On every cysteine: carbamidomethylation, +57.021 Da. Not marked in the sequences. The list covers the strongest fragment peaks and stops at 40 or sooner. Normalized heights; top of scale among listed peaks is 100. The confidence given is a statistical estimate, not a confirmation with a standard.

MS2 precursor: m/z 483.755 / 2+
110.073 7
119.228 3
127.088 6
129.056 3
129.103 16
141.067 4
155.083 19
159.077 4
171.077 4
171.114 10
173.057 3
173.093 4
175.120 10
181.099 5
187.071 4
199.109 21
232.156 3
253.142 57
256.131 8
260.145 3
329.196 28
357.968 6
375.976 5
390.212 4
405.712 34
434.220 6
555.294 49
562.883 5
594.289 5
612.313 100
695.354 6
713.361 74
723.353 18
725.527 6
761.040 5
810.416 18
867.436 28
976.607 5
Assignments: 127.088 is internal GP-CO, 129.103 is a2, 141.067 is internal TG-H2O, 155.083 is internal GP, 159.077 is internal TG, 171.114 is internal PT-CO, 175.120 is y1, 181.099 is internal PT-H2O, 187.071 is internal EG, 199.109 is internal PT, 256.131 is internal GPT, 329.196 is y3, 405.712 is y8++, 434.220 is y9++, 555.294 is y5, 612.313 is y6, 695.354 is y7-H2O, 713.361 is y7, 810.416 is y8, 867.436 is y9
Interpretation: VGPTGPEGPR
Reliability: very high, 99%
Also possible: n/a
PTMs: none; Matched intensity: 76%; Bond coverage: 7 of 9; Precursor neutral mass: 965.495 Da

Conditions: The material is from Homo sapiens. Precursors were fragmented using HCD.